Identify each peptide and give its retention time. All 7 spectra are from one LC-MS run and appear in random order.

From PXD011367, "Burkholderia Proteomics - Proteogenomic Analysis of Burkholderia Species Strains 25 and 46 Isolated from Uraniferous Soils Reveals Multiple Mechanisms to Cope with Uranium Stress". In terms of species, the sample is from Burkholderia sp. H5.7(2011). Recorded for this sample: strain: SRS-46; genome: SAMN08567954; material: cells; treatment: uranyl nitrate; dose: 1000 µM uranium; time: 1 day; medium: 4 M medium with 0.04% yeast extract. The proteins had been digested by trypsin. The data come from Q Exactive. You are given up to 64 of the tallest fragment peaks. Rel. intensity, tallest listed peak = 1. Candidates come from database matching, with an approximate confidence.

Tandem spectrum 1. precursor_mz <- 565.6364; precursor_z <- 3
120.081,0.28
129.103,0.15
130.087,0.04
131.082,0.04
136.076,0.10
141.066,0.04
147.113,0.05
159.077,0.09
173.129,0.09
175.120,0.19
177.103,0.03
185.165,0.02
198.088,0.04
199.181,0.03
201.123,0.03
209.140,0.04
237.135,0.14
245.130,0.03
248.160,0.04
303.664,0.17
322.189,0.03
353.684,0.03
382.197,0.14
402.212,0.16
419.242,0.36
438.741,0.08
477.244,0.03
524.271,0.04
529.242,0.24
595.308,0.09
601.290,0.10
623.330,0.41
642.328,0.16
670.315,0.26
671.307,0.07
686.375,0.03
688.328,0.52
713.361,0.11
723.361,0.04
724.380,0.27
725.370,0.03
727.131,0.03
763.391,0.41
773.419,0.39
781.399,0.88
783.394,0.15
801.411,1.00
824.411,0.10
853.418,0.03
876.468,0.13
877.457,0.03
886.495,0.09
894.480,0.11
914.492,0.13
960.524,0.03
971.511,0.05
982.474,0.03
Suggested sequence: DRLSESLIGTGFPFR
Posterior probability: 0.99
Fragment matches:
Imm-F: 120.081
int GT-CO: 131.082
int GT-H2O: 141.066
int GT: 159.077
int LS-CO: 173.129
y1: 175.120
int LS: 201.123
int FP: 245.130
y2: 322.189
y6-H2O^2: 353.684
y7-H2O^2: 382.197
y3-NH3: 402.212
y3: 419.242
y8-H2O^2: 438.741
b5: 601.290
y5: 623.330
b6-H2O: 670.315
b6-NH3: 671.307
b6: 688.328
y6: 724.380
y7-H2O: 763.391
a7: 773.419
y7: 781.399
b7-H2O: 783.394
b7: 801.411
y8-H2O: 876.468
y8-NH3: 877.457
a8: 886.495
y8: 894.480
b8: 914.492
b9: 971.511
Eluted at 48.6 min

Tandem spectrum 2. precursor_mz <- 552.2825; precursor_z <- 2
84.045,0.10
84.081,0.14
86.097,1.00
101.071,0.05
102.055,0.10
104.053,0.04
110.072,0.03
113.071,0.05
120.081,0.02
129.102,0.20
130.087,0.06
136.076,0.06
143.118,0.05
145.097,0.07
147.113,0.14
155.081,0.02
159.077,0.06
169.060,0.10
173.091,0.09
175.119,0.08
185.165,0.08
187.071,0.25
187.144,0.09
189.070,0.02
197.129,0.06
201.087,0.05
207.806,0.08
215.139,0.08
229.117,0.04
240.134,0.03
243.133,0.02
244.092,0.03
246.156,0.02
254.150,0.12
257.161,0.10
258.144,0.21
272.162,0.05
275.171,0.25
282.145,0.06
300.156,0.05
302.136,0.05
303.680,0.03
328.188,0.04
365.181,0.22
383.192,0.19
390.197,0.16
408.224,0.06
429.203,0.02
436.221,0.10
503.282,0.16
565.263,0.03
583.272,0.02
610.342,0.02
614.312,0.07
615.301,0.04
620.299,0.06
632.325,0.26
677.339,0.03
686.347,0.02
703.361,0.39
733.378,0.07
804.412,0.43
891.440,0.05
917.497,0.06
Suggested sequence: EGLTAELDQK
Posterior probability: 0.99
Fragment matches:
Imm-E-H2O: 84.045
Imm-K-NH3: 84.081
Imm-L/I: 86.097
Imm-Q: 101.071
a1: 102.055
y1-H2O: 129.102
y1-NH3: 130.087
int TA-CO: 145.097
y1: 147.113
int TA-H2O: 155.081
a2: 159.077
b2-H2O: 169.060
int TA: 173.091
b2: 187.071
int LT-CO: 187.144
int LT-H2O: 197.129
int AE: 201.087
int LT: 215.139
int LD: 229.117
int EL: 243.133
int DQ: 244.092
y2-H2O: 257.161
y2-NH3: 258.144
a3: 272.162
y2: 275.171
b3-H2O: 282.145
b3: 300.156
int TAE: 302.136
b4-H2O: 383.192
y3: 390.197
y4: 503.282
b6-H2O: 583.272
y5-H2O: 614.312
y5-NH3: 615.301
y5: 632.325
y6: 703.361
y7: 804.412
y8: 917.497
Eluted at 30.6 min

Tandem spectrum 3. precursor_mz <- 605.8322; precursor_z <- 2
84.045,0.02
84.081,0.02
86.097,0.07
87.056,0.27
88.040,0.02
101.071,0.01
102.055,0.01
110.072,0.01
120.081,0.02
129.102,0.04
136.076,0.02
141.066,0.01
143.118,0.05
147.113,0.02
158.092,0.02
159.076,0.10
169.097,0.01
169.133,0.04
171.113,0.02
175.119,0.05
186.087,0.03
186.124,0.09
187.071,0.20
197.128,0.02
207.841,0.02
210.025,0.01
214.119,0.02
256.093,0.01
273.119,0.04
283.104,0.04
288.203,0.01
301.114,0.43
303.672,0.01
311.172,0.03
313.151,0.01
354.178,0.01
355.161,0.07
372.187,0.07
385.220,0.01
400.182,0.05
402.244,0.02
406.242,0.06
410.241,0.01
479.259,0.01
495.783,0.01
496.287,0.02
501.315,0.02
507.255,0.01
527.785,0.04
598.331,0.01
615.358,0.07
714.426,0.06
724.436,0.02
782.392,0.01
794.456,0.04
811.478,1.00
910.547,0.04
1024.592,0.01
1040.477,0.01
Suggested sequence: DANVPVNVNLR
Posterior probability: 0.99
Fragment matches:
Imm-L/I: 86.097
Imm-N: 87.056
a1: 88.040
y1-NH3: 158.092
a2: 159.076
int VP-CO: 169.133
y1: 175.119
int AN: 186.087
int NV-CO: 186.124
b2: 187.071
int VP: 197.128
int NV: 214.119
a3: 273.119
b3-H2O: 283.104
y2: 288.203
b3: 301.114
int NVP: 311.172
a4: 372.187
y3-NH3: 385.220
b4: 400.182
y3: 402.244
y7^2: 406.242
int NVPV: 410.241
y4: 501.315
y5-NH3: 598.331
y5: 615.358
y6: 714.426
y7-NH3: 794.456
y7: 811.478
y8: 910.547
y9: 1024.592
Eluted at 34.9 min

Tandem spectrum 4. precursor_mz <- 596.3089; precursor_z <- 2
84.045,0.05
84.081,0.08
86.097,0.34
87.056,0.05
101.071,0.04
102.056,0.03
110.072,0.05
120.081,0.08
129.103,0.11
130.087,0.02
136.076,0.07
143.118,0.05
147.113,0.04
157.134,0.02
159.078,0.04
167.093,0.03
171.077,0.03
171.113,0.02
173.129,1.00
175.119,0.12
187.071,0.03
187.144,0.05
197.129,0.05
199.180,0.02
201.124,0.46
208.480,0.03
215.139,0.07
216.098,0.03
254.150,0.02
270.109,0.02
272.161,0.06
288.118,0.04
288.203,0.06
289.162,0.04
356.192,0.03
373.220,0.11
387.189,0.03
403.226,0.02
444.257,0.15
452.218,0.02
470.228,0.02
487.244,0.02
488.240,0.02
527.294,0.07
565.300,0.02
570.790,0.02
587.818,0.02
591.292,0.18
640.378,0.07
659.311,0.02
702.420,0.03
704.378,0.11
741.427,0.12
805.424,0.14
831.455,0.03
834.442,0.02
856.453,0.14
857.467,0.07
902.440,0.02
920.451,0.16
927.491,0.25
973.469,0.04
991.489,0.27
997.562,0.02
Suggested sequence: SLADTLM(+15.99)APTR
Posterior probability: 0.99
Fragment matches:
Imm-L/I: 86.097
int AD-CO: 159.078
a2: 173.129
y1: 175.119
int AD: 187.071
int TL-CO: 187.144
int TL-H2O: 197.129
b2: 201.124
int TL: 215.139
b3-H2O: 254.150
int ADT-H2O: 270.109
b3: 272.161
int ADT: 288.118
y3-NH3: 356.192
y3: 373.220
b4: 387.189
y4: 444.257
y8-NH3^2: 452.218
b5-H2O: 470.228
y9-H2O^2: 487.244
b5: 488.240
y5-CH4SO: 527.294
y5: 591.292
y6-CH4SO: 640.378
y6: 704.378
y7-CH4SO: 741.427
y7: 805.424
y8-CH4SO: 856.453
y8-H2O: 902.440
y8: 920.451
y9-CH4SO: 927.491
y9: 991.489
Eluted at 33.5 min

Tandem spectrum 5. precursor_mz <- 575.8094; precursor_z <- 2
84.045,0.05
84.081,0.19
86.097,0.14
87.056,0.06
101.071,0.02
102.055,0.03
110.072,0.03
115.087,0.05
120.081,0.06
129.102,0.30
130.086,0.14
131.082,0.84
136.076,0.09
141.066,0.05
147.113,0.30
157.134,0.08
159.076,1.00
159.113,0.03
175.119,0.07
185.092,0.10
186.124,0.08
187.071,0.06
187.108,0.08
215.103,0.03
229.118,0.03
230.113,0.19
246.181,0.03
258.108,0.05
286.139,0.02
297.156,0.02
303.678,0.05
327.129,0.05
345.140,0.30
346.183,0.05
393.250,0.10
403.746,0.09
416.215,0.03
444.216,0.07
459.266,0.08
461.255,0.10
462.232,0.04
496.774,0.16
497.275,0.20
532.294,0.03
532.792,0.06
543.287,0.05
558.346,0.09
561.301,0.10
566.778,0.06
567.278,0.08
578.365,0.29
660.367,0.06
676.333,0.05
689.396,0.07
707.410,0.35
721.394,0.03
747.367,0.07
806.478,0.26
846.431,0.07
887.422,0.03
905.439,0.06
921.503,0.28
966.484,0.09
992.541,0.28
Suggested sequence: SAADVEGKFVK
Posterior probability: 0.99
Fragment matches:
Imm-E-H2O: 84.045
Imm-K-NH3: 84.081
Imm-E: 102.055
Imm-F: 120.081
y1-H2O: 129.102
y1-NH3: 130.086
a2: 131.082
b2-H2O: 141.066
y1: 147.113
b2: 159.076
int GK: 186.124
int AD: 187.071
int DV-CO: 187.108
int DV: 215.103
int VE: 229.118
b3: 230.113
y2: 246.181
int AAD: 258.108
int ADV: 286.139
b4-H2O: 327.129
b4: 345.140
y3: 393.250
y7^2: 403.746
y8^2: 461.255
int EGKF: 462.232
y9^2: 496.774
y9^2+i: 497.275
y10^2: 532.294
y5: 578.365
y6-H2O: 689.396
y6: 707.410
y7: 806.478
b9-H2O: 887.422
b9: 905.439
y8: 921.503
y9: 992.541
Eluted at 27.1 min

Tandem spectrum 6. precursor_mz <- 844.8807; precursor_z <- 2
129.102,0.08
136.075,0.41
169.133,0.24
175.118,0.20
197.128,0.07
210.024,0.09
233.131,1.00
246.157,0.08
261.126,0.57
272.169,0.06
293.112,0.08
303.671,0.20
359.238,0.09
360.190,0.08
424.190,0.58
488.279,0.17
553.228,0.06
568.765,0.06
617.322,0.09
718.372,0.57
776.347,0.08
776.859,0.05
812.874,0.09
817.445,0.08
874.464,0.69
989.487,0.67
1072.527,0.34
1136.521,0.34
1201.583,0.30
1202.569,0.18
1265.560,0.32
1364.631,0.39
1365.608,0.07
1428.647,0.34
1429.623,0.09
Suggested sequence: M(+15.99)LYEM(+15.99)DGVTEELAR
Posterior probability: 0.99
Fragment matches:
Imm-Y: 136.075
y1: 175.118
b2-CH4SO: 197.128
a2: 233.131
y2: 246.157
b2: 261.126
int YE: 293.112
y3: 359.238
b3-CH4SO: 360.190
b3: 424.190
y4: 488.279
b4: 553.228
y10^2: 568.765
y5: 617.322
y6: 718.372
p-CH4SO^2: 812.874
y7: 817.445
y8: 874.464
y9: 989.487
y10-CH4SO: 1072.527
y10: 1136.521
y11: 1265.560
y12-CH4SO: 1364.631
y12: 1428.647
Eluted at 36.7 min

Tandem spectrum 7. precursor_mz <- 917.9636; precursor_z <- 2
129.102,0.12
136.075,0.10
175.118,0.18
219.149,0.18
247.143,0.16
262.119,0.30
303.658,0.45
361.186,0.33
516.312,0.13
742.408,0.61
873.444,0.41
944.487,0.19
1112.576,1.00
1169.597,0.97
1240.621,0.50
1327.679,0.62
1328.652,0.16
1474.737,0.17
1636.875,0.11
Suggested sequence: VFNFSAGPAAMPEEVLR
Posterior probability: 0.99
Fragment matches:
y1: 175.118
a2: 219.149
b2: 247.143
int FN: 262.119
b3: 361.186
y4: 516.312
y6: 742.408
y7: 873.444
y8: 944.487
y10: 1112.576
y11: 1169.597
y12: 1240.621
y14: 1474.737
Eluted at 49.3 min